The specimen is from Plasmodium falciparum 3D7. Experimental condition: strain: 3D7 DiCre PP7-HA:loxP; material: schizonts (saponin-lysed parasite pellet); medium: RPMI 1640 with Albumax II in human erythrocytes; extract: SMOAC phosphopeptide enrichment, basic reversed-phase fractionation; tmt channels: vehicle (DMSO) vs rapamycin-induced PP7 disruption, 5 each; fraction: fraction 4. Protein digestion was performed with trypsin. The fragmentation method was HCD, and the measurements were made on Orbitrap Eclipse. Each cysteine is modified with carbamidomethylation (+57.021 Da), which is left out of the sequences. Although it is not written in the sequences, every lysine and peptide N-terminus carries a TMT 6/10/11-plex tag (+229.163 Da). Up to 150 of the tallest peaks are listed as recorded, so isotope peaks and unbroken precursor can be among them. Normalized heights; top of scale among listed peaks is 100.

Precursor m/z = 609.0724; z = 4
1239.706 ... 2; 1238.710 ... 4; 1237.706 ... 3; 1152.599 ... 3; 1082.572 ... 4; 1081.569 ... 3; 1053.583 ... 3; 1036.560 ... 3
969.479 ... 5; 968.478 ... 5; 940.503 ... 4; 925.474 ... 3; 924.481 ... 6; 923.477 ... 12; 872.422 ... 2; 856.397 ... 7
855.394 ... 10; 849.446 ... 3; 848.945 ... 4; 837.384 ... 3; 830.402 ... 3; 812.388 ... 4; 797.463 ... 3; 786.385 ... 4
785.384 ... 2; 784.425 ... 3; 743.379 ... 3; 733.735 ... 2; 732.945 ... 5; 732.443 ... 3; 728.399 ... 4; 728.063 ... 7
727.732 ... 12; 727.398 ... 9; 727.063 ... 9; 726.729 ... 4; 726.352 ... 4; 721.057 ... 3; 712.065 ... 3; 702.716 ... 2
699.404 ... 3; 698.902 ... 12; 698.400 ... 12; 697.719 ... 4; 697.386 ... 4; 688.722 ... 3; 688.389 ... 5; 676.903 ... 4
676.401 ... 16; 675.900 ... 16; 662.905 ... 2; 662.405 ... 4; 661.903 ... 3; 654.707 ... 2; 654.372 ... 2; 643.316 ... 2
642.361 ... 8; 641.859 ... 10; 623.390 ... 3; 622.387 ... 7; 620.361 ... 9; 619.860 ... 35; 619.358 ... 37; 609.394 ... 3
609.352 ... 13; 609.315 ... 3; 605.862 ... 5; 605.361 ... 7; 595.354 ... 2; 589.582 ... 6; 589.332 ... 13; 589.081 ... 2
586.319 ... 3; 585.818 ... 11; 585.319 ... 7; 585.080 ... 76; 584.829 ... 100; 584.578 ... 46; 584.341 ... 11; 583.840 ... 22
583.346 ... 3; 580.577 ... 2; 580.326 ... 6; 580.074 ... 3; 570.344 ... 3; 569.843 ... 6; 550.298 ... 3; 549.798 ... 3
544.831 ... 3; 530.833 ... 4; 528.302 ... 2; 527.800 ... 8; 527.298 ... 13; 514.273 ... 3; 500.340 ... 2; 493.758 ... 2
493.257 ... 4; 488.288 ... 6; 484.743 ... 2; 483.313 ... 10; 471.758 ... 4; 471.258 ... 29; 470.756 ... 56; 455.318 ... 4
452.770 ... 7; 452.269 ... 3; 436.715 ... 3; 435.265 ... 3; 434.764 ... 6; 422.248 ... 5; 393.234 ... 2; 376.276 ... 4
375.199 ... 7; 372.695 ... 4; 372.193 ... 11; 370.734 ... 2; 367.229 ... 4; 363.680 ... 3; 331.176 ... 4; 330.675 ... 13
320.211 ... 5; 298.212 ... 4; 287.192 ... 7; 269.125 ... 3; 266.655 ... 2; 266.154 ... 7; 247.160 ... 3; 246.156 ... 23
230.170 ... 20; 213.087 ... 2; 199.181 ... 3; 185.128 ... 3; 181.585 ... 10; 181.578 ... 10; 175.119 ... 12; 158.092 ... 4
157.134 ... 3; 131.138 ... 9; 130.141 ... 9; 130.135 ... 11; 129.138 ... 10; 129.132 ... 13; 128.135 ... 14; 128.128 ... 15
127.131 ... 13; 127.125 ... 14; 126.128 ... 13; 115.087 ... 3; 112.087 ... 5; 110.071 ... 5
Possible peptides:
- GPVREGDILALLET(ph)EREAR - near certain
Modified residues: phosphorylation on T14 | Formula: C98[13C]4H175N29[15N]O36P | Theoretical neutral mass: 2432.2627 Da | Intensity explained: 73% | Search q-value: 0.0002 | From protein: 40S ribosomal protein S28e, putative (PF3D7_1461300, Q8IKL9) | Stretches of unproven order: P2-V3, E5-D7, E13-T14
Fragment assignments: 112.09: R-NH3 immonium; 126.13: reporter ion; 127.13: reporter ion; 127.13: reporter ion; 128.13: reporter ion; 128.14: reporter ion; 129.13: reporter ion; 129.14: reporter ion; 130.14: reporter ion; 130.14: reporter ion; 131.14: reporter ion; 157.13: internal-LA-CO; 158.09: y_1-NH3; 175.12: y_1; 185.13: internal-LA; 230.17: cleaved tag; 246.16: y_2; 247.16: y_2 isotope; 266.15: y_4(2+); 266.66: y_4(2+) isotope; 287.19: b_1; 298.21: internal-ILA; 320.21: b_4(2+); 330.68: y_5(2+); 331.18: y_5(2+) isotope; 372.19: y_6-H3PO4(2+); 372.70: y_6-H3PO4(2+) isotope; 375.20: y_3; 436.72: y_7-H3PO4(2+); 455.32: a_3; 470.76: b_7(2+); 471.26: b_7(2+) isotope; 471.76: b_7(2+) 2nd isotope; 483.31: b_3; 493.26: y_8-H3PO4(2+); 493.76: y_8-H3PO4(2+) isotope; 514.27: y_4-NH3; 527.30: b_8(2+); 527.80: b_8(2+) isotope; 528.30: b_8(2+) 2nd isotope; 549.80: y_9-H3PO4(2+); 550.30: y_9-H3PO4(2+) isotope; 583.84: b_9(2+); 584.34: b_9(2+) isotope; 584.58: prec-H3PO4(4+); 584.83: prec-H3PO4(4+) isotope; 585.08: prec-H3PO4(4+) 2nd isotope; 585.32: y_10-H3PO4(2+); 619.36: b_10(2+); 619.86: b_10(2+) isotope; 620.36: b_10(2+) 2nd isotope; 622.39: b_4-NH3; 623.39: b_4-NH3 isotope; 641.86: y_11-H3PO4(2+); 642.36: y_11-H3PO4(2+) isotope; 643.32: y_5-NH3; 675.90: b_11(2+); 676.40: b_11(2+) isotope; 676.90: b_11(2+) 2nd isotope; 698.40: y_12-H3PO4(2+); 698.90: y_12-H3PO4(2+) isotope; 699.40: y_12-H3PO4(2+) 2nd isotope; 732.44: b_12(2+); 732.95: b_12(2+) isotope; 743.38: y_6-H3PO4; 784.43: y_14-H3PO4(2+); 848.95: y_15-H3PO4(2+); 849.45: y_15-H3PO4(2+) isotope; 872.42: y_7-H3PO4; 923.48: b_7-NH3; 924.48: b_7-NH3 isotope; 940.50: b_7; 1036.56: b_8-NH3; 1053.58: b_8; 1237.71: b_10; 1238.71: b_10 isotope; 1239.71: b_10 2nd isotope